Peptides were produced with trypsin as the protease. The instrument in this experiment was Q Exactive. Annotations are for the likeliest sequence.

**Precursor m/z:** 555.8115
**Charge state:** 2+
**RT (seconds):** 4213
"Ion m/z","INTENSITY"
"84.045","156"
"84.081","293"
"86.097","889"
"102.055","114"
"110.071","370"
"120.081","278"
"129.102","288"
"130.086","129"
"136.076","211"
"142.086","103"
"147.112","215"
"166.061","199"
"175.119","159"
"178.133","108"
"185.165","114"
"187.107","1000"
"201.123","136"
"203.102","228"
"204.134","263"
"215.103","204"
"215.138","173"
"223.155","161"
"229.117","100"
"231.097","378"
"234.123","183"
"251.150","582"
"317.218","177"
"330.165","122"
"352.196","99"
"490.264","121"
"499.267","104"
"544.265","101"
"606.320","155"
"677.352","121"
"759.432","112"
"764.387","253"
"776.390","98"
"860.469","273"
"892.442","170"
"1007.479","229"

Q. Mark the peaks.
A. y2-NH3+ at 187.107, L/I immonium at 86.097, b2+ at 251.150, H immonium at 110.071, K-NH3 immonium at 84.081, y1-H2O+ at 129.102, y8+ at 860.469, y2+ at 204.134, y1+ at 147.112, VD internal at 215.103, y3+ at 317.218, TI internal at 215.138, a2+ at 223.155, DI-CO internal at 201.123, y1-NH3+ at 130.086, y9-H2O++ at 490.264, y9++ at 499.267, DI internal at 229.117, b3+ at 352.196, b7-H2O+ at 776.390

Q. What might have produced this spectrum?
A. {"LHTIVDDIGK": "almost certain"}

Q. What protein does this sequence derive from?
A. Large ribosomal subunit protein bL12m (MEDL_32114, A0A8S3SKF7), residues 57 to 66; the same sequence is also encoded elsewhere (other genes: 1).

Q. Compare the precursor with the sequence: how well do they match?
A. m/z calculated: 555.8113. Resulting error: +0.3 ppm.